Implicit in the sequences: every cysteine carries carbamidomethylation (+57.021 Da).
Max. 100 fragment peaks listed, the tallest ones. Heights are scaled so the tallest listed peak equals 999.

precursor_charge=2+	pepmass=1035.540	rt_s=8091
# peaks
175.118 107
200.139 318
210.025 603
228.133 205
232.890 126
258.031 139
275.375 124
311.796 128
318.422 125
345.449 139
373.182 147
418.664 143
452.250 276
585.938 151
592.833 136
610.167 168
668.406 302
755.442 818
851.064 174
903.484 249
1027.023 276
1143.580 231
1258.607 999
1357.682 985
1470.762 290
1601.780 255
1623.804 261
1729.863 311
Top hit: QVIGAMLVDECVSPSPLVR (0.99)
Formula: C89H152N24O28S2; Protein match: TOG domain-containing protein (gcn-1, B3CJ34); Protein's organism: Caenorhabditis elegans; Measured neutral mass: 2069.065 Da
Assigned peaks: {"y1": 175.118, "a2": 200.139, "b2": 228.133, "b5-NH3": 452.250, "y6": 668.406, "y7": 755.442, "precursor-NH3++": 1027.023, "y10": 1143.580, "y11": 1258.607, "y12": 1357.682, "y13": 1470.762, "y14": 1601.780, "y16": 1729.863}

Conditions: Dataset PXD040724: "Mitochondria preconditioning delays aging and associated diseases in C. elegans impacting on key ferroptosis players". Sample from Caenorhabditis elegans. Sample conditions: material: whole worms; extract: tryptic digest of worm lysate. The protein sample was treated with trypsin for digestion. Mass spectrometer used: Q Exactive.